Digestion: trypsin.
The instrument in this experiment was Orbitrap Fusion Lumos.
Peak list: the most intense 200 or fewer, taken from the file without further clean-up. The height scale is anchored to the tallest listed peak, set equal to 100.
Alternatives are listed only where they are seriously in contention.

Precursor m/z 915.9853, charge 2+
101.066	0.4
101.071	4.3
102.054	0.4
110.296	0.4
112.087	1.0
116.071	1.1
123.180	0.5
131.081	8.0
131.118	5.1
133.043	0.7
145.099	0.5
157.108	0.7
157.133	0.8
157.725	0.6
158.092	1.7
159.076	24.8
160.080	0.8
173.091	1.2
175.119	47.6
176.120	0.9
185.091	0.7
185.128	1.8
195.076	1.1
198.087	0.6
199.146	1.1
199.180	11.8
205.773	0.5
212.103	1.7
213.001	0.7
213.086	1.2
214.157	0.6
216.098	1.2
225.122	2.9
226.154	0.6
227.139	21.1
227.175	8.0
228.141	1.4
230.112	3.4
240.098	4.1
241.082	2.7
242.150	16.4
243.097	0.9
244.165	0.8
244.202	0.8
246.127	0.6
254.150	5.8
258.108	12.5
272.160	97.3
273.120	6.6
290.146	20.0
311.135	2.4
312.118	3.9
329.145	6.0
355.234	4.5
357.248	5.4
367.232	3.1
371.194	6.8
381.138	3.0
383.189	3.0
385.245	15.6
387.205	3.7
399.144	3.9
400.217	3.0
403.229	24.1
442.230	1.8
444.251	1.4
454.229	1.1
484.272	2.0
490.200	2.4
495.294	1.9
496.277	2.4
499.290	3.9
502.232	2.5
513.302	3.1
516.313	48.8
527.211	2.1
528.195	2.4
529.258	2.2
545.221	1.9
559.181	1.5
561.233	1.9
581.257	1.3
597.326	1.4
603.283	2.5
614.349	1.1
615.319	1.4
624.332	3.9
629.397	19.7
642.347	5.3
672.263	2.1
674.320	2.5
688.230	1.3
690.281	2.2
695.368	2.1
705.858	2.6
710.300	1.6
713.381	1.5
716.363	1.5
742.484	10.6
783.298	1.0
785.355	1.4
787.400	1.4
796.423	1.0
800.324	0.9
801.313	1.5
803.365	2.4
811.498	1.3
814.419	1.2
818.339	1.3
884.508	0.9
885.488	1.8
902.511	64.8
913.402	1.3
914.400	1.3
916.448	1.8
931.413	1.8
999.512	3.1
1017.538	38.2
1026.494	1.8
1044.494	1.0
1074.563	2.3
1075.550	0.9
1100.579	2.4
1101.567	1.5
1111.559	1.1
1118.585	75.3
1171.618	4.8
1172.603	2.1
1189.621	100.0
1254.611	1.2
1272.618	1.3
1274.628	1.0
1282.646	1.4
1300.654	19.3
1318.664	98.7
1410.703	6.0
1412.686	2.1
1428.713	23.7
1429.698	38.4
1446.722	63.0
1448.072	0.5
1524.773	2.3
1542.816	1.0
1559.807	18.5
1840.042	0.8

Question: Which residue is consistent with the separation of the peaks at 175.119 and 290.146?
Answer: Peak-to-peak difference 115.027; matches aspartate (D), residue mass 115.027.

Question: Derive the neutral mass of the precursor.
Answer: Applying (m/z − 1.00728) × 2 yields 1829.956 Da.

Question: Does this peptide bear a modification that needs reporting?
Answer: Yes. Modification list: carbamidomethylation on C10.

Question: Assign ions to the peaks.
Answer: 175.12: y(1) +R; 290.15: y(2) +D; 403.23: y(3) +L; 516.31: y(4) +L; 629.40: y(5) +I; 742.48: y(6) +L; 902.51: y(7) +C[+57.0215]; 1017.54: y(8) +D; 1118.59: y(9) +T; 1189.62: y(10) +A; 1318.66: y(11) +E; 1446.72: y(12) +Q; 1559.81: y(13) +L; 159.08: b(2) +SA; 272.16: b(3) +L; 385.25: b(4) +L; 513.30: b(5) +Q; 642.35: b(6) +E; 713.38: b(7) +A; 157.11: y(1)-H2O; 158.09: y(1)-NH3; 273.12: y(2)-NH3; 499.29: y(4)-NH3; 884.51: y(7)-H2O; 885.49: y(7)-NH3; 1100.58: y(9)-H2O; 1101.57: y(9)-NH3; 1171.62: y(10)-H2O; 1172.60: y(10)-NH3; 1300.65: y(11)-H2O; 1429.70: y(12)-NH3; 254.15: b(3)-H2O; 367.23: b(4)-H2O; 495.29: b(5)-H2O; 496.28: b(5)-NH3; 624.33: b(6)-H2O; 695.37: b(7)-H2O; 796.42: b(8)-H2O; 131.08: a(2); 244.17: a(3); 357.25: a(4); 614.35: a(6); 145.10: int. AT-CO; 157.13: int. AL-CO; 173.09: int. AT; 185.13: int. AL; 199.18: int. LL-CO; 227.18: int. LL; 230.11: int. QE-CO; 240.10: int. QE-H2O; 242.15: int. LQ; 258.11: int. QE; 311.14: int. QEA-H2O; 329.15: int. QEA; 355.23: int. LLQ; 371.19: int. LQE; 387.21: int. C[+57.0215]LI; 442.23: int. LQEA; 484.27: int. LLQE; 502.23: int. DC[+57.0215]LI; 101.07: Q immonium; 102.05: E immonium; 112.09: R-NH3 immonium; 133.04: C(cam) immonium; 160.08: b(2) M+1; 176.12: y(1) M+1

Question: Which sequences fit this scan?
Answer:
- SALLQEATDC[+57.0215]LILLDR - 0.99

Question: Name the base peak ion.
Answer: The ion at m/z 1189.621 is y(10), corresponding to the last 10 residues (ATDCLILLDR), charge 1+.

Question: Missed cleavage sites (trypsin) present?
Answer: The peptide contains none.

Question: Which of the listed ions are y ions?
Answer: y1, y2, y3, y4, y5, y6, y7, y8, y9, y10, y11, y12 and y13.

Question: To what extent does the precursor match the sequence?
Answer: The expected m/z is 915.9851, making the error +0.2 ppm.